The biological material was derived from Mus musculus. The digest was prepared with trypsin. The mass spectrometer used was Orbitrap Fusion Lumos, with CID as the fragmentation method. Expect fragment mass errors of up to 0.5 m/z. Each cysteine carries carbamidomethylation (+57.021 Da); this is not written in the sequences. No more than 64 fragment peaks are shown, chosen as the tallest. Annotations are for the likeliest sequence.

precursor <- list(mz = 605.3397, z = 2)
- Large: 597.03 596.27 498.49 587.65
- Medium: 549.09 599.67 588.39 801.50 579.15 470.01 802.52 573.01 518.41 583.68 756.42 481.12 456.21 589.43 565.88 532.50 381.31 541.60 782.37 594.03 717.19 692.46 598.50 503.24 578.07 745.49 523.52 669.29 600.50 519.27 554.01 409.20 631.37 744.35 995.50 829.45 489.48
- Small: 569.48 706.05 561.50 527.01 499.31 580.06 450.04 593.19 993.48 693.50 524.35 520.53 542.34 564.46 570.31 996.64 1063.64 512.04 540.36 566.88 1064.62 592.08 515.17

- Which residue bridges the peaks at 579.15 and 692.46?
  Peak-to-peak difference 113.31; matches leucine or isoleucine (L/I), residue mass 113.08.

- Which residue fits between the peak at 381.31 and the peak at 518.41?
  Taking the difference yields 137.10, in agreement with histidine (H), residue mass 137.06.

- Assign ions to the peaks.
  381.31 y3, 518.41 y4, 631.37 y5, 744.35 y6, 801.50 y7, 470.01 y8(2+), 995.50 y9, 498.49 y9(2+), 549.09 y10(2+), 409.20 b4, 579.15 b6, 692.46 b7, 829.45 b8, 1063.64 b10, 532.50 b10(2+), 561.50 b6-18, 596.27 precursor-18(2+), 580.06 b6 M+1, 693.50 b7 M+1, 802.52 y7 M+1, 996.64 y9 M+1

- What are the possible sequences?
  LTGHGLIHSFK (confidence 99%)